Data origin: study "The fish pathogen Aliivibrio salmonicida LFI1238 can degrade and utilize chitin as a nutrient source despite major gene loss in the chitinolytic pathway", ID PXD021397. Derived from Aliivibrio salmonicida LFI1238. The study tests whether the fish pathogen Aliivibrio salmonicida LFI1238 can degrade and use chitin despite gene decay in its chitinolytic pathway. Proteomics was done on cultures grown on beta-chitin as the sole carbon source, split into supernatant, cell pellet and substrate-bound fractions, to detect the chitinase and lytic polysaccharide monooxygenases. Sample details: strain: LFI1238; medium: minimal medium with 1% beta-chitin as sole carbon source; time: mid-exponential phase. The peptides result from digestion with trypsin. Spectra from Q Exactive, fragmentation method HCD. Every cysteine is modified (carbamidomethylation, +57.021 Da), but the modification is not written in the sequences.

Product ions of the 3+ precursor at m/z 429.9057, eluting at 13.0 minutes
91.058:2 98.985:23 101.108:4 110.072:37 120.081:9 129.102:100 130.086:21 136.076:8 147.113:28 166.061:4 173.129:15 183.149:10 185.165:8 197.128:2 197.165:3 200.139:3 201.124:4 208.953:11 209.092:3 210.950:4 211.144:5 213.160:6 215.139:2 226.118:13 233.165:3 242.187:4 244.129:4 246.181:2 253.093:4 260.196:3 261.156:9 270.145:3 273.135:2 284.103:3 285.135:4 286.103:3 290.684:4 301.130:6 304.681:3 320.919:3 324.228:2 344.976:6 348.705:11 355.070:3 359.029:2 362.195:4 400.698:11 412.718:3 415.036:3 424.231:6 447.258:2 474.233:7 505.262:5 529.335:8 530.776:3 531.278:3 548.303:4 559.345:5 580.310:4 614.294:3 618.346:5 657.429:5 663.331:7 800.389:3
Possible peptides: {"KVLFHDTSVNK": "firm, 99%"}
Modifications: none
Molecular formula: C58H94N16O17
Theoretical neutral mass: 1286.6983 Da
Precursor mass error: -2.3 ppm
Backbone bonds with an ion: 9 of 10
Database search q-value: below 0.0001
Protein: Large ribosomal subunit protein bL31B (rpmE2, B6EHZ6)
Organism: Aliivibrio salmonicida
Peaks accounted for:
91.058 2 unassigned
98.985 23 unassigned
101.108 4 a(1)
110.072 37 imm. H
120.081 9 imm. F
129.102 100 y(1)-H2O
130.086 21 y(1)-NH3
136.076 8 unassigned
147.113 28 y(1)
166.061 4 unassigned
173.129 15 unassigned
183.149 10 unassigned
185.165 8 unassigned
197.128 2 unassigned
197.165 3 unassigned
200.139 3 unassigned
201.124 4 unassigned
208.953 11 unassigned
209.092 3 unassigned
210.950 4 unassigned
211.144 5 b(2)-NH3
213.160 6 unassigned
215.139 2 unassigned
226.118 13 unassigned
233.165 3 unassigned
242.187 4 unassigned
244.129 4 y(2)-NH3
246.181 2 unassigned
253.093 4 unassigned
260.196 3 unassigned
261.156 9 y(2)
270.145 3 unassigned
273.135 2 unassigned
284.103 3 unassigned
285.135 4 unassigned
286.103 3 unassigned
290.684 4 unassigned
301.130 6 unassigned
304.681 3 b(5)-NH3 2+
320.919 3 unassigned
324.228 2 b(3)-NH3
344.976 6 unassigned
348.705 11 unassigned
355.070 3 unassigned
359.029 2 unassigned
362.195 4 b(6)-NH3 2+
400.698 11 y(7) 2+
412.718 3 b(7)-NH3 2+
415.036 3 unassigned
424.231 6 parent-NH3 3+
447.258 2 y(4)
474.233 7 y(8) 2+
505.262 5 unassigned
529.335 8 unassigned
530.776 3 y(9) 2+
531.278 3 y(5)-NH3
548.303 4 y(5)
559.345 5 unassigned
580.310 4 y(10) 2+
614.294 3 unassigned
618.346 5 unassigned
657.429 5 unassigned
663.331 7 y(6)
800.389 3 y(7)